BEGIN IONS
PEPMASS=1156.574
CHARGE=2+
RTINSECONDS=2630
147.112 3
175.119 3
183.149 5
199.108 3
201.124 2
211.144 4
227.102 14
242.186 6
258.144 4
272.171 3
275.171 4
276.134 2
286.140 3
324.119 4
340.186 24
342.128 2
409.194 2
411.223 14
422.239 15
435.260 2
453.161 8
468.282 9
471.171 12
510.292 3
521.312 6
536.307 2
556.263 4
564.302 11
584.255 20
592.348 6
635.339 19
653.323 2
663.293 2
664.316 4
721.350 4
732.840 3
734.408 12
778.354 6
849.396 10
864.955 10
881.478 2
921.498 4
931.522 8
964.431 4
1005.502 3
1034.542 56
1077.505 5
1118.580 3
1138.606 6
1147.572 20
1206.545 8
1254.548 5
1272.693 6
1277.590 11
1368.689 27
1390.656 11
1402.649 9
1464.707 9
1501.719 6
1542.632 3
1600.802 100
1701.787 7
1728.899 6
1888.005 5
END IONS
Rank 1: EDPELKPILAEIDAGGPSAMMK (99%)
Modifications: none | Formula: C100H166N24O34S2 | Theoretical neutral mass: 2311.1440 Da | Matched intensity: 63% | Cleavages seen: 15 of 21
Annotated peaks: 147.11 = y1; 183.15 = int PI-CO; 199.11 = int PE-CO; 211.14 = int PI; 227.10 = int PE; 242.19 = int LK; 324.12 = b3-H2O; 340.19 = int PEL; 342.13 = b3; 409.19 = y3; 453.16 = b4-H2O; 468.28 = int PELK; 471.17 = b4; 556.26 = a5; 584.26 = b5; 664.32 = y6; 778.35 = y8; 849.40 = y9; 864.96 = y17++; 921.50 = y18++; 964.43 = y10; 1034.54 = y20++; 1077.51 = y11; 1147.57 = precursor-H2O++; 1206.55 = y12; 1277.59 = y13; 1390.66 = y14; 1600.80 = y16; 1728.90 = y17

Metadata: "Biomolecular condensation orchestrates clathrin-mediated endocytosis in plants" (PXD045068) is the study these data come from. Sample origin: Arabidopsis thaliana. The protease here was trypsin. Measurements were performed with Q Exactive as the instrument.